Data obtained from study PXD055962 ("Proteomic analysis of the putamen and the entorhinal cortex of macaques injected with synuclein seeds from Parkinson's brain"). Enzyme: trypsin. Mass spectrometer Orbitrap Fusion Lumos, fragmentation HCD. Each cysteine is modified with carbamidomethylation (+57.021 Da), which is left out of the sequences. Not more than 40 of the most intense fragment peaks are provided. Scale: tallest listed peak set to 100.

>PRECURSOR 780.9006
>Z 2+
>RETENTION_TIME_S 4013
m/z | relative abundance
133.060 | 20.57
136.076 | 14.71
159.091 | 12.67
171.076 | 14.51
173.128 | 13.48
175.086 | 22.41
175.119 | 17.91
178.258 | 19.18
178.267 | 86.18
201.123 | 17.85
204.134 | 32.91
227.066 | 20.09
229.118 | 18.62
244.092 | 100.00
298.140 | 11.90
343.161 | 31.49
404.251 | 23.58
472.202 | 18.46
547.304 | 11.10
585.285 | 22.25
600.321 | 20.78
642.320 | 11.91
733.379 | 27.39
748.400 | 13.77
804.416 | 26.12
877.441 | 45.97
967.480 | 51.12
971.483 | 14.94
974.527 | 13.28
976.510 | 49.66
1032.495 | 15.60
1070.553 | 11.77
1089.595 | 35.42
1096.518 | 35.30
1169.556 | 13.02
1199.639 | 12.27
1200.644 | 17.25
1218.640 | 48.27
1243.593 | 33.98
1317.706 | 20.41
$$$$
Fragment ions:
y2 +GK	204.134
y4 +TV	404.251
y7 +NMV	748.400
y8 +E	877.441
y9 +V	976.510
y10 +L	1089.595
y11 +E	1218.640
y12 +V	1317.706
b2 +DQ	244.092
b3 +V	343.161
b4 +E	472.202
b5 +L	585.285
b2-NH3	227.066
internal-VT-CO	173.128
internal-VT	201.123
internal-VE	229.118
Peptide call: DQVELVENMVTVGK
Chance of being right: 99%
Modifications: none
Matched intensity: 49%
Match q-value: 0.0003
Source protein: Adenosine 5'-monophosphoramidase HINT3 (HINT3, A0A096NY25)
Protein positions: 102-115
Residues whose order the peaks leave open: D1-Q2, N8-V10, T11-V12, G13-K14